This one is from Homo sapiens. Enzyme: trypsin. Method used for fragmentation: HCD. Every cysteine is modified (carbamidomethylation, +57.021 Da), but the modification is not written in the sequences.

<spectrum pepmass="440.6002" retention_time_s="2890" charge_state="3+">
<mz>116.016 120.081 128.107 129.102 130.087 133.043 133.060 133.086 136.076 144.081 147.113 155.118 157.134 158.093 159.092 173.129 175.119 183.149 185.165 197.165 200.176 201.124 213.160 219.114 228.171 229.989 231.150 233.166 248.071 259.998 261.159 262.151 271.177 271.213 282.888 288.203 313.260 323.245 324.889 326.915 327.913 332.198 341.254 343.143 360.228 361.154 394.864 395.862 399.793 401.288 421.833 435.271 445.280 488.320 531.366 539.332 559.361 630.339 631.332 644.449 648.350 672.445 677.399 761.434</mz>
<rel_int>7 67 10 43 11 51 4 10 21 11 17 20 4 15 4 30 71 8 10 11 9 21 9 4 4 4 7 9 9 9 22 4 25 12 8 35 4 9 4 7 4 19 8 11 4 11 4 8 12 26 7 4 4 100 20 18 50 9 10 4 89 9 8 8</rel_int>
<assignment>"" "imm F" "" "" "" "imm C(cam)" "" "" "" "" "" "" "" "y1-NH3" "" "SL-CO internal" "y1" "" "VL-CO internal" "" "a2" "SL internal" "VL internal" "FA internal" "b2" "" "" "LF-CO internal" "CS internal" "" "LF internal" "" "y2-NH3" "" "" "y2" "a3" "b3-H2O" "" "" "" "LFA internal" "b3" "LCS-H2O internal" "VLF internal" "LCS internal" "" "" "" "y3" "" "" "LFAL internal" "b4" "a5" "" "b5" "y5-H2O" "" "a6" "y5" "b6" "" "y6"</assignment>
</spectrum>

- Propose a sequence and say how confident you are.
  KVLFALCSLLR
Confidence: 99%

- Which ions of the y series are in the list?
  y1, y2, y3, y5 and y6.